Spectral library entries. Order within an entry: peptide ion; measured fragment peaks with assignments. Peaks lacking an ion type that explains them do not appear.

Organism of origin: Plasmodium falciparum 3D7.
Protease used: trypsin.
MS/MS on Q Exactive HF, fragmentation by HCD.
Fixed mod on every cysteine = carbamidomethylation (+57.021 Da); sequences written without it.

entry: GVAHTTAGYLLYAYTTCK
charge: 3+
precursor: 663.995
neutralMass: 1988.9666
147.112 <310> [y1]
207.113 <304> [internal YA-28]
209.103 <72> [internal AH]
228.134 <66> [b3]
235.106 <256> [internal YA]
247.107 <79> [internal YT-18]
249.159 <226> [internal YL-28]
262.086 <163> [internal TC]
265.117 <92> [internal YT]
277.155 <117> [internal YL]
289.131 <118> [y2-18]
290.117 <90> [y2-17]
307.142 <807> [y2]
318.143 <79> [internal AYT-18]
336.156 <73> [internal AYT]
337.198 <98> [a4]
365.192 <150> [b4]
408.190 <588> [y3]
466.240 <204> [b5]
509.239 <492> [y4]
549.275 <108> [b6-18]
567.288 <114> [b6]
620.315 <121> [b7-18]
638.326 <134> [b7]
654.287 <83> [y5-18]
672.300 <588> [y5]
677.336 <150> [b8-18]
695.346 <500> [b8]
725.333 <68> [y6-18]
743.338 <631> [y6]
830.415 <290> [a9]
840.400 <212> [b9-18]
858.409 <1000> [b9]
906.401 <503> [y7]
943.499 <113> [a10]
971.493 <600> [b10]
1019.485 <149> [y8]
1084.582 <208> [b11]
Match confidence: 99%